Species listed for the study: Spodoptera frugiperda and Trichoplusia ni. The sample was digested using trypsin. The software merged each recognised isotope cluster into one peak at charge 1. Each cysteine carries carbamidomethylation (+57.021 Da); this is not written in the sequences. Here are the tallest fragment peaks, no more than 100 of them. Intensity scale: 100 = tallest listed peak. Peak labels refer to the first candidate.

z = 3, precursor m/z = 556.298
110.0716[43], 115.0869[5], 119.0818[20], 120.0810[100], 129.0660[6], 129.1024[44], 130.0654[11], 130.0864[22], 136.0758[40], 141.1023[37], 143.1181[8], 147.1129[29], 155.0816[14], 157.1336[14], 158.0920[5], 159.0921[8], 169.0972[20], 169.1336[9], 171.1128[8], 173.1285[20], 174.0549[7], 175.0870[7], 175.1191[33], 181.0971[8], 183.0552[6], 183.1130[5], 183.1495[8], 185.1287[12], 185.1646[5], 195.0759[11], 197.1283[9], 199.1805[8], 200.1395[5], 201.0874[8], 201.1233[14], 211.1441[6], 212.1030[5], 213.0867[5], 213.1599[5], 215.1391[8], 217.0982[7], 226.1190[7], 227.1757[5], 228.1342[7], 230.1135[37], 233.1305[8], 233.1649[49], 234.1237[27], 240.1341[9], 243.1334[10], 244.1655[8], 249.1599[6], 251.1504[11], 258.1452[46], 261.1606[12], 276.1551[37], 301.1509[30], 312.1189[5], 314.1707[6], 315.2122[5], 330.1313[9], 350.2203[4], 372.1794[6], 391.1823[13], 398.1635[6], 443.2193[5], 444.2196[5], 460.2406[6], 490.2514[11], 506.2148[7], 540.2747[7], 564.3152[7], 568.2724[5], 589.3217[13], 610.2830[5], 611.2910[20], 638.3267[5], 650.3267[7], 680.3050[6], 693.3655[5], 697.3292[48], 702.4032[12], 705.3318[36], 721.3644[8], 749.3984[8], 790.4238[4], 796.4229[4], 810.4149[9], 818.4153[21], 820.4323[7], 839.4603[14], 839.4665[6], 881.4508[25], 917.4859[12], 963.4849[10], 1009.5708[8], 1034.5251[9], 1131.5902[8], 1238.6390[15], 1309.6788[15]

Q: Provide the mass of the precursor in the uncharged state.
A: From (m/z − 1.00728) × 3 we get 1665.872 Da.

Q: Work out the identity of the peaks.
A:
147.1129 → y_1
276.1551 → y_2
391.1823 → y_3
490.2514 → y_4
589.3217 → y_5
702.4032 → y_6
839.4603 → y_7
1009.5708 → y_9
1238.6390 → y_12
1309.6788 → y_13
261.1606 → b_2
129.1024 → y_1-H2O
130.0864 → y_1-NH3
258.1452 → y_2-H2O
697.3292 → b_8-H2O
810.4149 → b_9-H2O
233.1649 → a_2
226.1190 → internal-PAG
314.1707 → internal-VVD
350.2203 → internal-HLV
110.0716 → imm H
120.0810 → imm F

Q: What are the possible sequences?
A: IFPAGGDGIHLVVDEK
Estimated confidence: 99%

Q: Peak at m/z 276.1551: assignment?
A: Peak m/z 276.1551 -> y_2: the last 2 residues (EK), charge 1+.

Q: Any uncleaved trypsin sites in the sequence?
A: Missed cleavages: none.

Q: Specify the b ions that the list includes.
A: b2.

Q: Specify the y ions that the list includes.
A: y1, y2, y3, y4, y5, y6, y7, y9, y12 and y13.